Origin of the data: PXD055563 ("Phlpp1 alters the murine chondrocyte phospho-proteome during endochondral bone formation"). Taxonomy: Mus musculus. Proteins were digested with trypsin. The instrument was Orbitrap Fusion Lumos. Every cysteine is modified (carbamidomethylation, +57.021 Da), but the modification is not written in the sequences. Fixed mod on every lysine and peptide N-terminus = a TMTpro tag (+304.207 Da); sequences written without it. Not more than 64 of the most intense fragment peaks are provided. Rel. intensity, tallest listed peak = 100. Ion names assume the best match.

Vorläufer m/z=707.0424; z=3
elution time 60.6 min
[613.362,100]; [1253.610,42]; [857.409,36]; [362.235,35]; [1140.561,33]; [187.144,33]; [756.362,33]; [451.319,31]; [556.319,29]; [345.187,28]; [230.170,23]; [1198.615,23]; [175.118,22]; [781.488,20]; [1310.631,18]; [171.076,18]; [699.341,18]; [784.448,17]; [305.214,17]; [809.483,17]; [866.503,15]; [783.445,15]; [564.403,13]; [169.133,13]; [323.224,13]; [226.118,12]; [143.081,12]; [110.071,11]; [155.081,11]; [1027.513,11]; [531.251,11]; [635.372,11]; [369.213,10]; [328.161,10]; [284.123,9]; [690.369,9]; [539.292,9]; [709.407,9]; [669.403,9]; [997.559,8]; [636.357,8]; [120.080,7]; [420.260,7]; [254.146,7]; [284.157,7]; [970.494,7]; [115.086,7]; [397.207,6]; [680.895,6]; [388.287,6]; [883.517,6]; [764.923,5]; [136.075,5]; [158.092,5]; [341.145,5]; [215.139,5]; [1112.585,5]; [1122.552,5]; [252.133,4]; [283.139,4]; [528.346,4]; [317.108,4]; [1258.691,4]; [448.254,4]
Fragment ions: 175.12 (y1) | 345.19 (y3) | 531.25 (y5) | 699.34 (y7) | 756.36 (y8) | 857.41 (y9) | 970.49 (y10) | 1027.51 (y11) | 1140.56 (y12) | 1253.61 (y13) | 1310.63 (y14) | 362.24 (b1) | 613.36 (b4) | 809.48 (b6) | 866.50 (b7) | 158.09 (y1-NH3) | 328.16 (y3-NH3) | 1122.55 (y12-H2O) | 528.35 (a3) | 781.49 (a6) | 143.08 (internal GP(+15.99)-CO) | 155.08 (internal PG) | 171.08 (internal GP(+15.99)) | 187.14 (internal LT-CO) | 215.14 (internal LT) | 226.12 (internal GPA) | 252.13 (internal PPG) | 283.14 (internal GPAG) | 284.12 (internal GP(+15.99)P(+15.99)) | 284.16 (internal P(+15.99)GL) | 341.15 (internal GP(+15.99)P(+15.99)G) | 369.21 (internal LTGP) | 397.21 (internal P(+15.99)P(+15.99)GL) | 448.25 (internal PPGPV) | 305.21 (whole tag)
Best match: GPPGPVGP(+15.99)P(+15.99)GLTGPAGEP(+15.99)GR (prob. 75%); else something unlisted (prob. 25%)